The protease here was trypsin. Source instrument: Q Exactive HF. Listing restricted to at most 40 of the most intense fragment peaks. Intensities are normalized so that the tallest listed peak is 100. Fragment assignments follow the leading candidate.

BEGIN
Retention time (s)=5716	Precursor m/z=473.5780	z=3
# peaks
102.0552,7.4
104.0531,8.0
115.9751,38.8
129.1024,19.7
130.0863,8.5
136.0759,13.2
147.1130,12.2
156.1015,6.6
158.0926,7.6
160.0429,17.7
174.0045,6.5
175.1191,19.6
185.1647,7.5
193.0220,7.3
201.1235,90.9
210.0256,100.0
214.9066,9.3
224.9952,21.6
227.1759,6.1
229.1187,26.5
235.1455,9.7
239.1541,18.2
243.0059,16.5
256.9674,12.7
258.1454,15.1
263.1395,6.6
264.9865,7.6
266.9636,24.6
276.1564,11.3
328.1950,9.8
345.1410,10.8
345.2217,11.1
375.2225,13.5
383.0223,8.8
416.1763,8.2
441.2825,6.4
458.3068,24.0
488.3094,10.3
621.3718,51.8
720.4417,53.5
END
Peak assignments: y1 +K = 147.1130, y2 +E = 276.1564, y3 +V = 375.2225, y4 +L = 488.3094, b3 +TQD = 345.1410, b4 +A = 416.1763, y1-H2O = 129.1024, y1-NH3 = 130.0863, y2-H2O = 258.1454, immonium E = 102.0552, immonium M = 104.0531
Match: TQDAMEAALLVEK
How sure: high
Next best: none close
Modified residues: none
Calculated mass: 1417.7123 Da
Precursor mass error: -0.1 ppm
Explained intensity: 16%
Backbone bonds with an ion: 6 of 12
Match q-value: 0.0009
Precursor neutral mass: 1417.712 Da
Residues whose order the peaks leave open: T1-D3, M5-L9